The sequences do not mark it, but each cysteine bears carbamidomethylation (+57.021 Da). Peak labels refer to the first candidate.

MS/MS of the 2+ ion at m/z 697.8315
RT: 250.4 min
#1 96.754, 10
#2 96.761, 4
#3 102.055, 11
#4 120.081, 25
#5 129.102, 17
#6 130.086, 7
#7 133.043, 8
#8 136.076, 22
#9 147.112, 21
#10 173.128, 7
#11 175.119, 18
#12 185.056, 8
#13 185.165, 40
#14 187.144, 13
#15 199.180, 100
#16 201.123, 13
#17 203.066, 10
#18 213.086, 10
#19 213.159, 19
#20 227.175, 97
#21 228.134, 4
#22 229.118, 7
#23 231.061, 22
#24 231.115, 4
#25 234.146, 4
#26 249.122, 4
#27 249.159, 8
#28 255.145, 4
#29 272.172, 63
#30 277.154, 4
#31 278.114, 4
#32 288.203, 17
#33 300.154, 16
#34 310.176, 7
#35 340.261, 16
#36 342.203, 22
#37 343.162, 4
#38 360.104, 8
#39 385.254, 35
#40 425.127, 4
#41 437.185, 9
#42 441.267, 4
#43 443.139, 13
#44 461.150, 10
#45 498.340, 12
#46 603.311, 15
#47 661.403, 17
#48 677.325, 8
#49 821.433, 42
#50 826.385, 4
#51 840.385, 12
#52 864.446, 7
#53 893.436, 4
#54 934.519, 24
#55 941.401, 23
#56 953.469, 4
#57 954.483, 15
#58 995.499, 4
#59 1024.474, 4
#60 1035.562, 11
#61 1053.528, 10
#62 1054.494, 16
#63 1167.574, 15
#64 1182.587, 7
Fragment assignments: 175.119 -> y1, 272.172 -> y2, 385.254 -> y3, 498.340 -> y4, 661.403 -> y5, 821.433 -> y6, 934.519 -> y7, 1035.562 -> y8, 231.061 -> b2, 360.104 -> b3, 461.150 -> b4, 255.145 -> y2-NH3, 443.139 -> b4-H2O, 203.066 -> a2, 437.185 -> int. LCY, 102.055 -> imm(E), 133.043 -> imm(C(cam)), 136.076 -> imm(Y)
Call: DDETLCYIIPR [99%]
Modifications: only the fixed ones
Chemical formula: C60H95N15O21S
Error: -4.5 ppm
Source protein: FAD dependent oxidoreductase domain-containing protein (TRIADDRAFT_64116, B3S2T6)
Protein positions: 248-258
Order not fixed by the main ion series: none
Apparently also in the isolation window: LVEVLYGLEACK, 2+, precursor 697.37. Ions: 147.112 -> y1, 213.159 -> b2, 342.203 -> b3, 441.267 -> b4, 677.325 -> y6, 840.385 -> y7

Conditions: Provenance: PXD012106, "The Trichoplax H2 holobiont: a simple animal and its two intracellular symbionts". Sample organism: Trichoplax sp. H2. Conditions of this sample: material: whole animals. The protease used was trypsin. Acquired on Q Exactive with HCD.